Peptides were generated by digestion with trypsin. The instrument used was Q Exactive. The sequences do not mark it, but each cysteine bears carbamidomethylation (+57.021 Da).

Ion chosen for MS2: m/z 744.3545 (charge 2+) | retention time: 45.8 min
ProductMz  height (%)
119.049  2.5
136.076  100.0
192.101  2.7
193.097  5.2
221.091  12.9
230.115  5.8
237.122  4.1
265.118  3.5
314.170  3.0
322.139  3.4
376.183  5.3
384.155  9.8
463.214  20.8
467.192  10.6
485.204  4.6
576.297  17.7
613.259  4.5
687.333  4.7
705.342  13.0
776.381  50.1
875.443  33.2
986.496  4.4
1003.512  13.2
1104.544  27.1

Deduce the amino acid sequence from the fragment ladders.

Charge 2+ and m/z 744.3545 put the neutral mass of the precursor at 1486.694 Da.

With water plus a proton (19.018) as the starting point, the y ladder from the C-terminus reads:
y ion 376.183: +357.165 = residues left unassigned
y ion 463.214: +87.031 = S
y ion 576.297: +113.083 = L/I
y ion 705.342: +129.045 = E
y ion 776.381: +71.039 = A
y ion 875.443: +99.062 = V
y ion 1003.512: +128.069 = Q
y ion 1104.544: +101.032 = T
From the end of the y ladder to the whole peptide (MH+): 383.16 = residues left unassigned

b series, read from the N-terminus, beginning at a proton (1.007):
b2 221.091: +220.084 = a gap that could be G + Y
b3 384.155: +163.064 = Y
b4 485.204: +101.049 = T
b5 613.259: +128.055 = Q

Partial sequence: [gap 220.084]YTQVAELS[gap 357.165]. Leu and Ile weigh the same, so both are written L.

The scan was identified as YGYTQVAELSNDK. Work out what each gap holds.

220.084 Da is YG, whose residues add up to 220.085.
357.165 Da is NDK, whose residues add up to 357.165.
The peptide's calculated mass is 1486.694 Da.

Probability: 0.99
Peak assignments: 136.076 -> immonium Y, 776.381 -> y7, 875.443 -> y8, 1104.544 -> y10, 463.214 -> y4, 576.297 -> y5, 1003.512 -> y9, 705.342 -> y6, 221.091 -> b2, 467.192 -> b4-H2O, 384.155 -> b3, 230.115 -> int(TQ), 376.183 -> y3, 193.097 -> a2, 687.333 -> y6-H2O, 485.204 -> b4, 613.259 -> b5, 237.122 -> int(YT-CO), 265.118 -> int(YT), 322.139 -> int(GYT), 314.170 -> int(AEL)